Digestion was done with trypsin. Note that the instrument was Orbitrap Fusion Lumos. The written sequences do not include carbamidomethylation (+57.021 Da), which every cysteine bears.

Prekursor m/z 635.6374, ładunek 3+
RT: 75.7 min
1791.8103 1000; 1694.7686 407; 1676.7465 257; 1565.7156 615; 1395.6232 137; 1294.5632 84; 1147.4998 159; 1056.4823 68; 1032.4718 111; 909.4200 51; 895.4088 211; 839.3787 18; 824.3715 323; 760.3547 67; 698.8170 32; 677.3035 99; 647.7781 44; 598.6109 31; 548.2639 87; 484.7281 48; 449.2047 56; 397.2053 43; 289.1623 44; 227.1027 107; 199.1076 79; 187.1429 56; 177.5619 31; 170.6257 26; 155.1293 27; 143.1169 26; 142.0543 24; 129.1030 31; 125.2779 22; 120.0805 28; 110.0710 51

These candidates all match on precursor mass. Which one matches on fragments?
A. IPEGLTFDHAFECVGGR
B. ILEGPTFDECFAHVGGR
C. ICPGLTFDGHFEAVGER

A (IPEGLTFDHAFECVGGR).

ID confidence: very high
Matched peaks:
mz,ion
1791.8103,y16
1565.7156,y14
1694.7686,y15
824.3715,y7
1676.7465,y15-H2O
895.4088,y8
1147.4998,y10
1395.6232,y12
1032.4718,y9
227.1027,int. PE
677.3035,y6
548.2639,y5
1294.5632,y11
199.1076,int. PE-CO
110.0710,immonium H
289.1623,y3
647.7781,y11++
397.2053,b4
120.0805,immonium F
839.3787,y15-NH3++